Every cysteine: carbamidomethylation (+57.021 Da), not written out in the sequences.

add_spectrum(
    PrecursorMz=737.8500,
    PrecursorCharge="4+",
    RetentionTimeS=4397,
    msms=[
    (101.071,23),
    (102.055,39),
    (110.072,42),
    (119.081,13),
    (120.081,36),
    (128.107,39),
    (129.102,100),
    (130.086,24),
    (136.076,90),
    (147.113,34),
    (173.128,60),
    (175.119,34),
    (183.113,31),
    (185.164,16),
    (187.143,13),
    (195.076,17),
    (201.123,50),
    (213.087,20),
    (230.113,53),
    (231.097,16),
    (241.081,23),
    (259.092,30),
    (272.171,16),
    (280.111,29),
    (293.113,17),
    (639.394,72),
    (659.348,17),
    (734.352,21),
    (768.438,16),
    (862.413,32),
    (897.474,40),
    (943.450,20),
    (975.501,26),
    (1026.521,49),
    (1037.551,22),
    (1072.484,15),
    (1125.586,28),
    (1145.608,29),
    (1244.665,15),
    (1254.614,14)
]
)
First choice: VTEGTIREEQEYEEEVEEEPRPAAK as its M+1 isotope (confidence 85%)
Formula: C124H195N33O50; Matched intensity: 51%; Source protein: Band 4.1-like protein 2 (EPB41L2, O43491); Position in protein: 762-786; Protein's organism: Homo sapiens
Ions assigned: 101.071 [imm Q] | 102.055 [imm E] | 129.102 [y1-H2O] | 130.086 [y1-NH3] | 136.076 [imm Y] | 147.113 [y1] | 173.128 [a2] | 183.113 [b2-H2O] | 201.123 [b2] | 639.394 [y6] | 768.438 [y7] | 897.474 [y8] | 1026.521 [y9] | 1125.586 [y10]

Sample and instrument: The biological source of the sample is Homo sapiens. Experimental condition: material: primary fibroblasts; treatment: untreated control; extract: cytoplasmic fraction; method: LC-MS/MS data-dependent, Q Exactive, label-free. Digest: trypsin. The peptide ions were fragmented by HCD.